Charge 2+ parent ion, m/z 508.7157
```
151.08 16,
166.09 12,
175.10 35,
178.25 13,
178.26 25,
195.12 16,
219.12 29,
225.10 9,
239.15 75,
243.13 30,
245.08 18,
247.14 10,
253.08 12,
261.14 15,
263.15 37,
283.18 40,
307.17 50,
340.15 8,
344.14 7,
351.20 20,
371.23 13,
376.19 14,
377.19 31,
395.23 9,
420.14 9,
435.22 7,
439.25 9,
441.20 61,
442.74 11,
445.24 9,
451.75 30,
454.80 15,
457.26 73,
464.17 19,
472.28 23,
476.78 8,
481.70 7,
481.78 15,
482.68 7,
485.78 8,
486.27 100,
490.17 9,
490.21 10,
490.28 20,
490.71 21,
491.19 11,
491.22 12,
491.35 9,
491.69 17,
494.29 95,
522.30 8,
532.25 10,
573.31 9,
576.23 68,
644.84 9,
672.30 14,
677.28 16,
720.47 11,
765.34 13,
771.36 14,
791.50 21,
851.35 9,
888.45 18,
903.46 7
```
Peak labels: y1 +F at 166.09 | y3 +SS at 340.15 | y4 +T at 441.20 | b5 at 576.23 | b6 +T at 677.28 | b8 +SS at 851.35
Ranked matches:
- EEM(ox)GLTSSF - 90%
PTMs: oxidation on M3; Chemical formula: C42H65N9O18S; Monoisotopic mass: 1015.4168 Da; Intensity explained: 13%; Protein: Metal regulatory transcription factor 1 (MTF1, Q14872); Order taken from the database: E1-L5

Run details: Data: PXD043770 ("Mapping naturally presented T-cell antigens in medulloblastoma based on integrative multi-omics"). Species of origin: Homo sapiens. Sample details: material: brain tumor tissue; clinical group: medulloblastoma; extract: HLA class I immunoprecipitation (W6/32). Peptides analyzed as is, no protease digest. How were the spectra acquired? On Orbitrap Fusion Lumos, using CID.